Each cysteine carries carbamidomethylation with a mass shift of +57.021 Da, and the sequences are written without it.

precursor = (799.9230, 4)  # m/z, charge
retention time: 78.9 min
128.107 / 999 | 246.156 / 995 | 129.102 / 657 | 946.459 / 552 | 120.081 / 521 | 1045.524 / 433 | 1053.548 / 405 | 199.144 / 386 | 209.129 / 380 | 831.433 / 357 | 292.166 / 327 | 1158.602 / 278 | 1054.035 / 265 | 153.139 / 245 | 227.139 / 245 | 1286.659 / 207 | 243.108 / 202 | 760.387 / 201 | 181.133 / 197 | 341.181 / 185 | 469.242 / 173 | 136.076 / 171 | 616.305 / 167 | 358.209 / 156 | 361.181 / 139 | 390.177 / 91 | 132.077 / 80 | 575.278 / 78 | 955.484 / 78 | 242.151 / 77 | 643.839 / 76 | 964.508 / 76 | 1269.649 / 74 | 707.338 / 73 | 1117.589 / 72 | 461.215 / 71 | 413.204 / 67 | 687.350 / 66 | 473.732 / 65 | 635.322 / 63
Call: [+42.0106]-LANQFAIYKPVTDFFLQLVDAGKVDDAR
Chance of being right: 85%
Lower-ranked matches: none close
Modified residues: acetylation on the N-terminus
Mass error: +0.8 ppm
Bonds covered: 17 of 27
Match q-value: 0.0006
Protein: Leucine-rich PPR motif-containing protein, mitochondrial (LRPPRC, P42704)
Taxon: Homo sapiens
Residues whose order the peaks leave open: L1-A2, I7-Y8, P10-V11, T12-L16, G22-K23, V24-D25, A27-R28
Assignments:
m/z 120.081: immonium F
m/z 128.107: a1+
m/z 136.076: immonium Y
m/z 199.144: a2+
m/z 209.129: b2-H2O+
m/z 227.139: b2+
m/z 242.151: int LQ
m/z 243.108: int NQ
m/z 246.156: y2+
m/z 292.166: int YK
m/z 341.181: b3+
m/z 361.181: y3+
m/z 390.177: int NQF
m/z 413.204: int PVTD
m/z 461.215: int ANQF
m/z 469.242: b4+
m/z 473.732: y9++
m/z 575.278: y5+
m/z 616.305: b5+
m/z 635.322: y12-NH3++
m/z 643.839: y12++
m/z 687.350: b6+
m/z 707.338: int PVTDFF
m/z 760.387: y7+
m/z 831.433: y8+
m/z 946.459: y9+
m/z 955.484: y17++
m/z 1045.524: y10+
m/z 1053.548: y19++
m/z 1117.589: y20++
m/z 1158.602: y11+
m/z 1269.649: y12-NH3+
m/z 1286.659: y12+

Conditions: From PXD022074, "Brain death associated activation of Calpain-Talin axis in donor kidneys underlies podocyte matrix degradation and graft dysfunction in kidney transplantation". The origin of the sample is Homo sapiens. Sample details: run type: fraction series; material: kidney cortex biopsy, pooled; fraction: gel slice 06. The proteins had been digested by trypsin. Note that the instrument was Q Exactive HF.